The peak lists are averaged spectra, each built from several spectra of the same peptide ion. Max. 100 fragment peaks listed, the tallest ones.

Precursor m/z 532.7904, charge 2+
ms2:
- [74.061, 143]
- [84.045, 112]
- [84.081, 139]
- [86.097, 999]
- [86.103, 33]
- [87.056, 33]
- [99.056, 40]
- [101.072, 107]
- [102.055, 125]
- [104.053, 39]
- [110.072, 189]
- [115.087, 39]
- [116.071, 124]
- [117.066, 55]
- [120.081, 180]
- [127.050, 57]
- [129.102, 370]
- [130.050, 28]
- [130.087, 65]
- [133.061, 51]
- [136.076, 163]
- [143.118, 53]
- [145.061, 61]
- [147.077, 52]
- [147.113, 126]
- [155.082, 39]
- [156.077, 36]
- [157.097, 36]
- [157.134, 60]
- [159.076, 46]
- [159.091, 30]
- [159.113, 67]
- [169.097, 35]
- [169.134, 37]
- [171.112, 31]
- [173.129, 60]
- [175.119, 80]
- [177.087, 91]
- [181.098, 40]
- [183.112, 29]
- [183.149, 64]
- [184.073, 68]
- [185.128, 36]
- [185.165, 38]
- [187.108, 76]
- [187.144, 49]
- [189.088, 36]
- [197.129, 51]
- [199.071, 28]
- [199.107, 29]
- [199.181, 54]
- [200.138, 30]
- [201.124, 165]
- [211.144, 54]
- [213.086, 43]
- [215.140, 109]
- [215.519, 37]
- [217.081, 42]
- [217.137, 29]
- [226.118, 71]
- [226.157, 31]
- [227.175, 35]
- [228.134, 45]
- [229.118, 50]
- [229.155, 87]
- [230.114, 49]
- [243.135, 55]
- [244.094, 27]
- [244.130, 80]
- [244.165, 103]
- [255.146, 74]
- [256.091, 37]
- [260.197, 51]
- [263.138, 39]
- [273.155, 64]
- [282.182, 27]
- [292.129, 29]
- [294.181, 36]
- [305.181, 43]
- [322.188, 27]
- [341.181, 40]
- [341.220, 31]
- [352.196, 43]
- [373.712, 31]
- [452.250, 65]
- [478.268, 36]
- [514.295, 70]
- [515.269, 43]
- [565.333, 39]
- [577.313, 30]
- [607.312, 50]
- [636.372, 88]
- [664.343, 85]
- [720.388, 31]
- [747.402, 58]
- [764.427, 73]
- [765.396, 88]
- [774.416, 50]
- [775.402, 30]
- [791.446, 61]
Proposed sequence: GSGVQAIFGTK (almost certain)
Modifications: none
Monoisotopic mass: 1063.5662 Da
Explained intensity: 42%
From protein: PTS system glucose-specific EIICB component (ptsG, P69786)
Residues whose order the peaks leave open: G1-S2, G3-V4, G9-T10
Matched peaks:
immonium T: 74.061
immonium Q-NH3: 84.045
immonium K-NH3: 84.081
immonium L/I: 86.097
immonium Q: 101.072
a_2: 117.066
immonium F: 120.081
b_2-H2O: 127.050
y_1-H2O: 129.102
y_1-NH3: 130.087
b_2: 145.061
y_1: 147.113
b_3-H2O: 184.073
internal SGV-H2O: 226.118
internal SGV: 244.130
y_3: 305.181
y_7-H2O++: 373.712
y_4: 452.250
y_5: 565.333
y_6: 636.372
y_7-NH3: 747.402
y_7: 764.427

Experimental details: Sampled organism(s): Escherichia coli. The fragments were produced by HCD.